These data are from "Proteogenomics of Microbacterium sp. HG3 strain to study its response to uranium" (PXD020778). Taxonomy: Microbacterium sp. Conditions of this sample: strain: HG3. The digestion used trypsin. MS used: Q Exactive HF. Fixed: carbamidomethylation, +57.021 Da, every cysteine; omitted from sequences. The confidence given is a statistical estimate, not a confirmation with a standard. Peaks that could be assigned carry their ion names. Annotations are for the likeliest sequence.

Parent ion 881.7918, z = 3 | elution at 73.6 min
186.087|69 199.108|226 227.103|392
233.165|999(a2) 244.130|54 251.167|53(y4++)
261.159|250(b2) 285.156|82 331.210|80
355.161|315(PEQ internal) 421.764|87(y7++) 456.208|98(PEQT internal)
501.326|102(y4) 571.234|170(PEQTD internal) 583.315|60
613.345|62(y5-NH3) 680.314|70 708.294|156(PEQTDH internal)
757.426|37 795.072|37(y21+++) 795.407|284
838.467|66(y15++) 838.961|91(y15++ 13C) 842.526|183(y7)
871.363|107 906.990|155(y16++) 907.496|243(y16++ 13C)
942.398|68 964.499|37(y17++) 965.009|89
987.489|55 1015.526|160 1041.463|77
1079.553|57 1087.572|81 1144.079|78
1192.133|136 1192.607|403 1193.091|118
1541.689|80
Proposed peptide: LFPEQTDHYAVVNTADLVEAVRR
Certainty: fairly confident
Calculated mass: 2642.3453 Da | Mass error: +3.1 ppm | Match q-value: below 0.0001 | Stretches of unproven order: L1-F2, P3-T6, Y9-D16, L17-E19, A20-R23